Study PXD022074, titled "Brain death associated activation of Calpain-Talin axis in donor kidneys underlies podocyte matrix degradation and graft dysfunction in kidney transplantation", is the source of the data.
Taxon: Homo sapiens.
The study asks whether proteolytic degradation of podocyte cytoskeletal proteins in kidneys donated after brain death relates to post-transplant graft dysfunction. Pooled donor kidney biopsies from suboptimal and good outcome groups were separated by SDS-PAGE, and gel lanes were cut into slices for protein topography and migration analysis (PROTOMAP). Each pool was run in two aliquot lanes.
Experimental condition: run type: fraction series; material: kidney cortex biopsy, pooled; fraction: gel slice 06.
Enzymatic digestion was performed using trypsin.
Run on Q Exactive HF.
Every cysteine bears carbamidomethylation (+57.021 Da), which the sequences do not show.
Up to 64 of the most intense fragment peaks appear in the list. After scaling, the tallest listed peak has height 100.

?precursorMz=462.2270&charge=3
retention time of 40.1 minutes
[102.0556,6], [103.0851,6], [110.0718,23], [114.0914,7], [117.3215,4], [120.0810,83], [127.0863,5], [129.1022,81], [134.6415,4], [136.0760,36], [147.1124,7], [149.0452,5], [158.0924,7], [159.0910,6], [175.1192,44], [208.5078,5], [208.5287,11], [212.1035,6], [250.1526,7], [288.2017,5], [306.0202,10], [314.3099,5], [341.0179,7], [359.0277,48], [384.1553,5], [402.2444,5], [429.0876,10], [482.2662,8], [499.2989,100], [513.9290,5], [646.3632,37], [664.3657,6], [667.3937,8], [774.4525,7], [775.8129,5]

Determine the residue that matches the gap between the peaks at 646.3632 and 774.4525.
For a gap of 128.0893, the match is lysine (K), with residue mass 128.0950.

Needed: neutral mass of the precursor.
1383.659 Da = 3 × (m/z − 1.00728).

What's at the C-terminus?
It is arginine (R).

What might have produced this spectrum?
M[+15.9949]DNAYKFPNLR (confidence 99%)

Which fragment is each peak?
499.2989: y4
120.0810: imm(F)
175.1192: y1
646.3632: y5
136.0760: imm(Y)
482.2662: y4-NH3
158.0924: y1-NH3
250.1526: y4++
774.4525: y6
212.1035: internal PN
402.2444: y3
288.2017: y2